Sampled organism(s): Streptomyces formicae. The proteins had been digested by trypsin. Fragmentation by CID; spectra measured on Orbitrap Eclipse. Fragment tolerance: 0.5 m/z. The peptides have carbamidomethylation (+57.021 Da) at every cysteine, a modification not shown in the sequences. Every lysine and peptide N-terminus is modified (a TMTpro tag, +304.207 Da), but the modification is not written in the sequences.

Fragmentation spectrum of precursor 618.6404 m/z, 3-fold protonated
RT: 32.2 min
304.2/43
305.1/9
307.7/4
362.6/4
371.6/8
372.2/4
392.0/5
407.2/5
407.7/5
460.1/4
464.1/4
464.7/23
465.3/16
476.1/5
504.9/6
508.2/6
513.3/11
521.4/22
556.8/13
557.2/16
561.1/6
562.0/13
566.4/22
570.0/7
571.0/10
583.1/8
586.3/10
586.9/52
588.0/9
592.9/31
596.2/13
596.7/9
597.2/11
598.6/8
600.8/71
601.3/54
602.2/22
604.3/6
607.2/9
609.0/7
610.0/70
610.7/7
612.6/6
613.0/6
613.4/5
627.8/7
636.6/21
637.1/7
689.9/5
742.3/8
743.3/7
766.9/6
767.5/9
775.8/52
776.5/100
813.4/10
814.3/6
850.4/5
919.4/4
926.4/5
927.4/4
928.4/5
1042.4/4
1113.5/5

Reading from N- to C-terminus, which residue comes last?
The residue is arginine (R).

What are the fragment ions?
304.2 = y(2); 476.1 = y(4); 742.3 = y(6); 926.4 = y(8); 513.3 = b(2); 928.4 = b(6); 464.7 = b(6)++; 689.9 = b(10)++; 775.8 = b(12)++; 586.3 = a(3); 521.4 = y(9)++ or b(7)++; 556.8 = y(10)++ or b(8)++; 596.2 = y(5)-NH3 or b(3)-H2O; 813.4 = y(7) or b(5); 927.4 = y(8) isotope

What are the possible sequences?
AHTQADLAEHGDER 99%